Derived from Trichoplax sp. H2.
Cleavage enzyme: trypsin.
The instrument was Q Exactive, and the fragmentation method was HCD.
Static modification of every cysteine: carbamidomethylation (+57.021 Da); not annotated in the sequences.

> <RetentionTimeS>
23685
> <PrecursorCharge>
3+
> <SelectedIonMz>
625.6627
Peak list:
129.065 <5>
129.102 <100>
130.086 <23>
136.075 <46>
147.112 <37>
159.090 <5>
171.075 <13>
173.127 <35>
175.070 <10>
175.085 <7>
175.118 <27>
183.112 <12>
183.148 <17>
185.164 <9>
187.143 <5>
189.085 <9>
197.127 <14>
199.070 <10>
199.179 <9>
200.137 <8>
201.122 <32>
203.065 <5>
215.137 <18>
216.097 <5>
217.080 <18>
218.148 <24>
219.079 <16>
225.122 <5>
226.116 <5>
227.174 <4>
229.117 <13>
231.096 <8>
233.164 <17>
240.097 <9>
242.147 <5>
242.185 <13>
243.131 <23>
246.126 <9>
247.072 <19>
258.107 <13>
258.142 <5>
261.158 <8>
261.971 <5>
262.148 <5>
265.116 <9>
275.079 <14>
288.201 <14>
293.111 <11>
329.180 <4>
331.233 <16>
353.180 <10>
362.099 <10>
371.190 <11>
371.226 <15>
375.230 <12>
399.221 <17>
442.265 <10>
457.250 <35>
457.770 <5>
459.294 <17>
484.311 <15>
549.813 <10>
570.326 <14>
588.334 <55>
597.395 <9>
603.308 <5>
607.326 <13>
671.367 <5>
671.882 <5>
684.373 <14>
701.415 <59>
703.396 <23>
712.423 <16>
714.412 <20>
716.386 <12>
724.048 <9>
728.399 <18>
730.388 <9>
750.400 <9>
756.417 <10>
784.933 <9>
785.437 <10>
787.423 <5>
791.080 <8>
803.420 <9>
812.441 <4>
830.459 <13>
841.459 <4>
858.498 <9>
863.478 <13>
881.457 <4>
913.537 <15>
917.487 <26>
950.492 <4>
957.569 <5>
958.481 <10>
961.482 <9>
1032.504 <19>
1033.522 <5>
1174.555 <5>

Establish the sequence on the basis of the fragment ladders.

The precursor at m/z 625.6627 with charge 3+ has a neutral mass of 1873.966 Da.

y ladder (C-terminus first), start = water + proton (19.018):
y1 147.112: +128.094 = K
y2 218.148: +71.036 = A
y3 331.233: +113.085 = L/I
y4 459.294: +128.061 = Q
y5 588.334: +129.040 = E
y6 701.415: +113.081 = L/I
y7 830.459: +129.044 = E
y8 917.487: +87.028 = S
y9 1032.504: +115.017 = D
What is left from the last y ion to MH+: 842.47 = residues left unassigned

Start at 1.007 (a proton) and follow the b series from the N-terminus:
b2 242.185: +241.178 = a gap, perhaps K + L/I
b3 371.226: +129.041 = E
b4 484.311: +113.085 = L/I
b5 597.395: +113.084 = L/I
b6 712.423: +115.028 = D
b8 958.481: +246.058 = a gap, perhaps D + M
b10 1174.555: +216.074 = a gap, perhaps D + T, or E + S

Given the precursor mass, the b ion at 712.423 and the y ion at 1032.504 break bonds that are 131.05 apart: M

These steps get as far as <241.178>ELLDMDSELEQLAK, leaving the gaps open. Mass does not tell L from I, so L stands for either.

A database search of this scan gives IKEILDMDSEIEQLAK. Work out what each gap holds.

IK accounts for the 241.178 gap (calc. 241.179).
Calculated mass 1873.971 Da; observed 1873.966 Da.

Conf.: 99%
Interpreted peaks:
- 147.112: y1
- 218.148: y2
- 331.233: y3
- 459.294: y4
- 588.334: y5
- 701.415: y6
- 830.459: y7
- 917.487: y8
- 1032.504: y9
- 881.457: y15 2+
- 242.185: b2
- 371.226: b3
- 484.311: b4
- 597.395: b5
- 712.423: b6
- 958.481: b8
- 1174.555: b10
- 129.102: y1-H2O
- 130.086: y1-NH3
- 200.137: y2-H2O
- 201.122: y2-NH3
- 442.265: y4-NH3
- 570.326: y5-H2O
- 812.441: y7-H2O
- 353.180: int(IEQ-H2O)
- 362.099: int(DMD)
- 371.190: int(IEQ)